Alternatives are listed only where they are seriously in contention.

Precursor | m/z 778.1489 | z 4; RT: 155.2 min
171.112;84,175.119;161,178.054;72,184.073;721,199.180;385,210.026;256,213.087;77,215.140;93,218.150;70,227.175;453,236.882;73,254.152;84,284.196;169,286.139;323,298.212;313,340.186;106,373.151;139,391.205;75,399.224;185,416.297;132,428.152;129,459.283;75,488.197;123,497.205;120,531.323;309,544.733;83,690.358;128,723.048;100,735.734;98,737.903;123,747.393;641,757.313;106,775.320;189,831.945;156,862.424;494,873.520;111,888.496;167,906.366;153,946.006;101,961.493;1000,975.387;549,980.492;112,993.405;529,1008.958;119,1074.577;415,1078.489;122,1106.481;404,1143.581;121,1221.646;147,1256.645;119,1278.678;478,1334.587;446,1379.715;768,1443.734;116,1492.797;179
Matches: {"N[Deamidated]SERDATMSILDIGLLTGFIVDTDDLKR": "85%"}
Elemental formula: C133H221N35O48S
Calculated monoisotopic mass: 3108.5649 Da
Mass error: +0.5 ppm
Intensity explained: 66%
Bond coverage: 16 of 27
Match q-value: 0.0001
Neutral mass: 3108.566 Da
Interpreted peaks: 171.112 [int. IG] | 175.119 [y1] | 199.180 [int. IL-CO] | 215.140 [int. LT] | 227.175 [int. IL] | 284.196 [int. IGL] | 286.139 [int. DIG] | 399.224 [int. LDIG] | 416.297 [y3] | 488.197 [b9-H2O++] | 497.205 [b9++] | 531.323 [y4] | 544.733 [b10-H2O++] | 690.358 [y12++] | 737.903 [y13-H2O++] | 747.393 [y6] | 757.313 [b7-H2O] | 775.320 [b7] | 862.424 [y7] | 888.496 [y16++] | 906.366 [b8] | 946.006 [y17++] | 961.493 [y8] | 975.387 [b9-H2O] | 1074.577 [y9] | 1106.481 [b10] | 1221.646 [y10] | 1334.587 [b12] | 1379.715 [y12] | 1492.797 [y13]

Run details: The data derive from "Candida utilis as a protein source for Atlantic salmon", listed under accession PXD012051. Species: Salmo salar. Sample details: material: blood plasma. enzyme=trypsin. Mass spectrometer: Q Exactive.